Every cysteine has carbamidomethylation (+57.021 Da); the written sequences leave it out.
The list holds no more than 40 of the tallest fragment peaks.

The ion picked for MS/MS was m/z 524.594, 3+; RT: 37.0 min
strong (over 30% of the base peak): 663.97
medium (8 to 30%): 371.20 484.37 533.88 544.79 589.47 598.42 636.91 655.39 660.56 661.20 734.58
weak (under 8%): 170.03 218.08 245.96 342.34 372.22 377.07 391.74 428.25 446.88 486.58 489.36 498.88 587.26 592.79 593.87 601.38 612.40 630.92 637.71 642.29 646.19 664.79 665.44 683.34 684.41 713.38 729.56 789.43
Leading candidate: NMMEPQKNDIPVR - confident
Mods: none; Formula: C65H110N20O21S2; Theoretical neutral mass: 1570.7596 Da; Bond coverage: 7 of 12; Protein's organism: Trypanosoma cruzi; Neutral mass: 1570.760 Da; Stretches of unproven order: P5-K7, N8-D9, P11-R13
Ion assignments: {"y11 2+": 663.97, "y3": 371.20, "y10 2+": 598.42, "y9 2+": 533.88, "y4": 484.37, "b9 2+": 544.79, "y10-H2O 2+": 589.47, "b10 2+": 601.38, "b2": 245.96, "y3 13C": 372.22, "y6": 713.38, "b3": 377.07, "y12 2+": 729.56, "a2": 218.08}

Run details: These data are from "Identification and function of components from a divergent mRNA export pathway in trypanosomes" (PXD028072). The sample analysed here came from Trypanosoma cruzi Dm28c. Recorded for this sample: strain: Dm28c; genotype: wild type. Protein cleavage by trypsin. Spectrometer: LTQ Orbitrap XL ETD. The fragment scans are low resolution (about ±0.5 m/z).